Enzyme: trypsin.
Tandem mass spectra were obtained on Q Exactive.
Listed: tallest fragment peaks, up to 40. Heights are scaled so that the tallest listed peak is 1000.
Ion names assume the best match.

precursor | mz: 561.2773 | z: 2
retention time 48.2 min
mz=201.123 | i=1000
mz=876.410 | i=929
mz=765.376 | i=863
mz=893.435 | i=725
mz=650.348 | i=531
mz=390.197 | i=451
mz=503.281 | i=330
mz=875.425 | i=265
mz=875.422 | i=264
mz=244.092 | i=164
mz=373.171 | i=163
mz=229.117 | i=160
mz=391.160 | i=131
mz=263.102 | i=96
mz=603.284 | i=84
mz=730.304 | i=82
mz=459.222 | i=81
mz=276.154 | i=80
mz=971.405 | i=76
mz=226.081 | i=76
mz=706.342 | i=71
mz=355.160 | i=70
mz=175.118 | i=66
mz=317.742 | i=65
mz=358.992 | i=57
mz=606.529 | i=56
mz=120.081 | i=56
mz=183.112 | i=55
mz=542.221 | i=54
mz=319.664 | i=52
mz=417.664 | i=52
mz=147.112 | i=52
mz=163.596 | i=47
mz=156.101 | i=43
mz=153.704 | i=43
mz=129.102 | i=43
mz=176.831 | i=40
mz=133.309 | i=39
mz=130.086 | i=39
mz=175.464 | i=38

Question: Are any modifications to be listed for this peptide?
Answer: None.

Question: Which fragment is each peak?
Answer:
147.11: y1 +K
276.15: y2 +E
390.20: y3 +N
503.28: y4 +I
650.35: y5 +F
765.38: y6 +D
893.44: y7 +Q
229.12: b2 +DI
129.10: y1-H2O
130.09: y1-NH3
373.17: y3-NH3
875.43: y7-H2O
876.41: y7-NH3
201.12: a2
244.09: int(QD)
263.10: int(DF)
391.16: int(QDF)
120.08: imm F

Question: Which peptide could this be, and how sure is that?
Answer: DIQDFINEK, 0.99

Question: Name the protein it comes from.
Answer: Lipoprotein (TMSFP482_07780, A0A5S9ETG3), residues 256 to 264 (shared; other genes: 4).

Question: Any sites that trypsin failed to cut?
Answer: None present.